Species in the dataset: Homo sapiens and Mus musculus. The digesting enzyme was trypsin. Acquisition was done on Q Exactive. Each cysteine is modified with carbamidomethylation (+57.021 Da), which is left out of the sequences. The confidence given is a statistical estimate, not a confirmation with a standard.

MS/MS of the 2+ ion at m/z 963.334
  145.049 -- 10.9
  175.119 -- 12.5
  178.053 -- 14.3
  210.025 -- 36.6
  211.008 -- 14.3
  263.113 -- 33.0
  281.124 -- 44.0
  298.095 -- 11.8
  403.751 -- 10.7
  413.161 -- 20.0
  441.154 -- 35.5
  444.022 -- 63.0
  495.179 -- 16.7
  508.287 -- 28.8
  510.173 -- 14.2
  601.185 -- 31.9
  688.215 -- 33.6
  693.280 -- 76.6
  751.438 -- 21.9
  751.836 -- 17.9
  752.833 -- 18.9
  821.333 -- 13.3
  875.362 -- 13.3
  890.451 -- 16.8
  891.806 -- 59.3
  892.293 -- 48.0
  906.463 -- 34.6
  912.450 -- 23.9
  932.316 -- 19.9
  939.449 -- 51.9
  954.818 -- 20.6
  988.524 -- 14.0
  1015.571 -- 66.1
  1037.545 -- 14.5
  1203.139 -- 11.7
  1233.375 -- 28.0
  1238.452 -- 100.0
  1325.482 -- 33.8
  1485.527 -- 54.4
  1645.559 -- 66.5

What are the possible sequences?
1. [Acetyl]-THCCSPCCQPTCCR: confident, 99%

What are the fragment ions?
175.119,y1
263.113,b2-H2O
281.124,b2
298.095,internal HC
413.161,a3
441.154,b3
495.179,y3
601.185,b4
688.215,b5
693.280,y5
821.333,y6
891.806,y13(2+)
954.818,precursor-NH3(2+)
1238.452,y9
1325.482,y10
1485.527,y11

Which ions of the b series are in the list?
b2, b3, b4 and b5.

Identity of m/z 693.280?
The identity of the m/z 693.280 peak is y5: the last 5 residues (PTCCR), charge 1+.

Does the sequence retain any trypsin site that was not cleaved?
It has none.

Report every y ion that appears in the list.
y1, y3, y5, y6, y9, y10, y11 and y13.